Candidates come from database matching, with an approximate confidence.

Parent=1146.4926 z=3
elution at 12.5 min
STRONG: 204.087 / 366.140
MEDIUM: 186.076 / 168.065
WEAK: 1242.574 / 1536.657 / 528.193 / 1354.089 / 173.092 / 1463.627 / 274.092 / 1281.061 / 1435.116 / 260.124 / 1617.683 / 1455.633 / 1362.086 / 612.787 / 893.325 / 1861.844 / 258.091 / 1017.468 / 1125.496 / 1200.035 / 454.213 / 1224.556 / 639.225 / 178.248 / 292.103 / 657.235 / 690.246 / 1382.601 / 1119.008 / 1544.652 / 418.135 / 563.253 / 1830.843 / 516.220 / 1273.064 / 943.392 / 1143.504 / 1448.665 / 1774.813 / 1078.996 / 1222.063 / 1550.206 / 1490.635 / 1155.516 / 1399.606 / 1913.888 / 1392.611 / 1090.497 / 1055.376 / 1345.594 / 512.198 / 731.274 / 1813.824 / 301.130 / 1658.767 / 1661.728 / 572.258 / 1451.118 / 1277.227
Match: unknown
Precursor neutral mass: 3436.456 Da

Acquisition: This one is from Homo sapiens. Proteins were subjected to digestion with trypsin. The peptide ions were fragmented by HCD; the mass spectrometer was Orbitrap Fusion Lumos.